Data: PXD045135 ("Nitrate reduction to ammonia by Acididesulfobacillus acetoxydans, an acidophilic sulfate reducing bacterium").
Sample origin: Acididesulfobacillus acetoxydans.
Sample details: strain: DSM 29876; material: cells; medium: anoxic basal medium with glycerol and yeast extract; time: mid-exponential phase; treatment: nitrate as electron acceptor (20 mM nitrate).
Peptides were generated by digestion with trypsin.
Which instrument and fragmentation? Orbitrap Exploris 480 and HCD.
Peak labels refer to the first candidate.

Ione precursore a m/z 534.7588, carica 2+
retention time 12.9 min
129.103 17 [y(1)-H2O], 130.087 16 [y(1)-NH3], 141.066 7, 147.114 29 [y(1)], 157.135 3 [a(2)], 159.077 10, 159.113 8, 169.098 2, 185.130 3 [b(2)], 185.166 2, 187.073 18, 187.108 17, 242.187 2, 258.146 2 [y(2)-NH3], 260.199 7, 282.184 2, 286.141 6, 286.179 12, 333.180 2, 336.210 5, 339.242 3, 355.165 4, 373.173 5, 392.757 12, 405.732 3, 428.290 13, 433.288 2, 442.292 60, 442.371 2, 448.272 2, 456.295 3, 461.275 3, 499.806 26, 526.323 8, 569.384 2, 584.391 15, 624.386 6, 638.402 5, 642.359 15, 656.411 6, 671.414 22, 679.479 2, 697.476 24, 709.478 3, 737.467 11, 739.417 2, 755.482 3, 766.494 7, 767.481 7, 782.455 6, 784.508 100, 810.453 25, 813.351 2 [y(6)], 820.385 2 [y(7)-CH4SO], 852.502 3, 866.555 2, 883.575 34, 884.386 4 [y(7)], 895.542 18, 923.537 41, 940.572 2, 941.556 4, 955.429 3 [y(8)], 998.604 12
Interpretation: IAADEFM[+15.9949]QK [90%]
Molecular formula: C46H73N11O16S
Monoisotopic mass: 1067.4957 Da
Cleavages seen: 4 of 8
Protein: Phosphate-binding protein (DEACI_1036, A0A8S0VW57)
Protein positions: 59-67
Organism: Acididesulfobacillus acetoxydans
Another precursor seems to contribute: ADVSLRPALK (2+), giving 187.073 -> b(2); 260.199 -> y(2); 286.141 -> b(3); 373.173 -> b(4); 428.290 -> y(4); 584.391 -> y(5); 642.359 -> b(6); 697.476 -> y(6); 739.417 -> b(7); 784.508 -> y(7); 810.453 -> b(8); 883.575 -> y(8); 923.537 -> b(9); 998.604 -> y(9)